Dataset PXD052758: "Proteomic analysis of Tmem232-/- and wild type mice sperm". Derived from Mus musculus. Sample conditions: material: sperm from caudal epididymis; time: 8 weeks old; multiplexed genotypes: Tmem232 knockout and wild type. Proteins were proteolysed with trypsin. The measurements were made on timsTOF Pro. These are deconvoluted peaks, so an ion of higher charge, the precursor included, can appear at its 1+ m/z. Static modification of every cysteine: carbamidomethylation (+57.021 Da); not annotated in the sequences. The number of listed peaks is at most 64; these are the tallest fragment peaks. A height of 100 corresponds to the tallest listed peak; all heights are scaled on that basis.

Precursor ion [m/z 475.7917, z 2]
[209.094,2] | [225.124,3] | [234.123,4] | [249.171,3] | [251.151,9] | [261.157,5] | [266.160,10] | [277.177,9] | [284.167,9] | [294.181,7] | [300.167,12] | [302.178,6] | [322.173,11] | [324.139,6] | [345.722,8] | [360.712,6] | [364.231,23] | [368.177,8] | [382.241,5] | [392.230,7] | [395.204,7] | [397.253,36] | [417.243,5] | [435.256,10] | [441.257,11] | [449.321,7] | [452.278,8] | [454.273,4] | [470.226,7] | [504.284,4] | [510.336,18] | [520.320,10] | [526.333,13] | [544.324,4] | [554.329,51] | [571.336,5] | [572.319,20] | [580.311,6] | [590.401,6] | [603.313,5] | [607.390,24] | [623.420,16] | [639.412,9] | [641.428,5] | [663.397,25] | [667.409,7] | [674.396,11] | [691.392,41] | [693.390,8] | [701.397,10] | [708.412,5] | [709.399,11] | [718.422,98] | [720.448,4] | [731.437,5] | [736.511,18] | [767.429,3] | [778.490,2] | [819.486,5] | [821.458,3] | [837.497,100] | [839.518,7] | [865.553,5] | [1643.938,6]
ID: IFT(-h2o)PLLHK (0.90)
Modifications: dehydration on T3; Chemical formula: C48H75N11O9; Calculated monoisotopic mass: 949.5749 Da; Explained intensity: 40%; Backbone bonds with an ion: 6 of 7; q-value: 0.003; Observed mass: 949.569 Da; Residues whose order the peaks leave open: H7-K8
Peak labels: 261.157 (b2), 266.160 (y2-H2O), 284.167 (y2), 294.181 (int(T(-h2o)PL)), 345.722 (y6(2+)), 364.231 (int(LLH)), 397.253 (y3), 441.257 (b4), 510.336 (y4), 526.333 (a5), 554.329 (b5), 607.390 (y5), 667.409 (b6), 819.486 (y7-H2O), 837.497 (y7)